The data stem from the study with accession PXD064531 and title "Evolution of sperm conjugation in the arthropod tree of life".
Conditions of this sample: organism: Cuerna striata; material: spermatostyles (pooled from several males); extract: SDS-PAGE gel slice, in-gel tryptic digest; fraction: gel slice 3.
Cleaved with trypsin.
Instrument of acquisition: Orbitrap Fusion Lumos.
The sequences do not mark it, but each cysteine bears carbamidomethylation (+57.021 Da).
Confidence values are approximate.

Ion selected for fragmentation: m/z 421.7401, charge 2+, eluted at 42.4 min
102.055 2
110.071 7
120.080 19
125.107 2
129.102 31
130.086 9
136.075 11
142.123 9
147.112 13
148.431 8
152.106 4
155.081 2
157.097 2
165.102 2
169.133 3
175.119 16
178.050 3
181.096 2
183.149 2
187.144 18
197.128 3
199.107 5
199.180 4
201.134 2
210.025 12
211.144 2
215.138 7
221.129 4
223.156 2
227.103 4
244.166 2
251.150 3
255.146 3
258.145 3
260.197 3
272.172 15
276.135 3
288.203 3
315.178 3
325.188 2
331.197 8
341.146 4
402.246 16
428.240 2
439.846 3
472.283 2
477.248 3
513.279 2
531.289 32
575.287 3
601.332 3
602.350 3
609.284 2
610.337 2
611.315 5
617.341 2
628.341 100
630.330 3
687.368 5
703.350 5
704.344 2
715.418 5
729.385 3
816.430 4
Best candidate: LTPENLR
Certainty: tentative, 50%
Alternatives: ITPENIR (tentative, 50%)
Mass alone cannot separate the I and L versions.
Peak assignments for the leading candidate: {"175.119": "y1", "288.203": "y2", "402.246": "y3", "531.289": "y4", "628.341": "y5", "729.385": "y6", "215.138": "b2", "513.279": "y4-H2O", "611.315": "y5-NH3", "197.128": "b2-H2O", "187.144": "a2", "181.096": "internal-TP-H2O", "199.107": "internal-TP", "227.103": "internal-PE", "341.146": "internal-PEN", "102.055": "imm E"}